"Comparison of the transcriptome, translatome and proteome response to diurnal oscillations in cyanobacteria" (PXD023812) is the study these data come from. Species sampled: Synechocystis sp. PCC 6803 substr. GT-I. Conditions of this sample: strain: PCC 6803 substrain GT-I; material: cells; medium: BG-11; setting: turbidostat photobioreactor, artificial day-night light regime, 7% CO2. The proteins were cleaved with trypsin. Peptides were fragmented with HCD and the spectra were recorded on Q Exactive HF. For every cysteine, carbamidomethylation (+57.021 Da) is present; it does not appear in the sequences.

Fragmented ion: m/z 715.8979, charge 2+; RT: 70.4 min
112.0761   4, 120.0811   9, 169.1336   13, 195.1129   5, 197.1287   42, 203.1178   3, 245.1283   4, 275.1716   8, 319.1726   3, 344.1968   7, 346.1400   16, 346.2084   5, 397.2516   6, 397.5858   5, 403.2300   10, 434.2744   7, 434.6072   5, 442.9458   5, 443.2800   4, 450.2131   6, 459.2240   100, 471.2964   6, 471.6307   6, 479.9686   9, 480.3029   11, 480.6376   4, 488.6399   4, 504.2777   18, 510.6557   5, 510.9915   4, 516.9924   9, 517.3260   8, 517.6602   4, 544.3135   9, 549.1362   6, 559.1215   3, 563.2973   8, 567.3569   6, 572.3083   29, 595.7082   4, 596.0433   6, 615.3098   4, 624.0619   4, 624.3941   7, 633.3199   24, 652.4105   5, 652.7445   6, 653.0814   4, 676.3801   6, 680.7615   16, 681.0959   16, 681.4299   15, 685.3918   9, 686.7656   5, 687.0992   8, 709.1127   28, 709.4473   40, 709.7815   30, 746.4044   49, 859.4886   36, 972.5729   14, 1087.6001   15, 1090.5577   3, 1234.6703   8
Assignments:
  120.0811 imm. F
  169.1336 a2
  197.1287 b2
  275.1716 y3
  344.1968 b3
  346.2084 y4
  403.2300 y5
  459.2240 b4
  504.2777 y6
  544.3135 a5
  572.3083 b5
  615.3098 y7-H2O
  633.3199 y7
  685.3918 b6
  746.4044 y8
  859.4886 y9
  972.5729 y10
  1087.6001 y11
  1234.6703 y12
Sequences that fit:
- (+26.02)-LGFDLLLETGAGAK (confidence 90%)
Precursor mass error: -0.3 ppm; Intensity explained: 52%; From protein: NAD(P) transhydrogenase subunit alpha (pntA, P73496); Species: Synechocystis sp.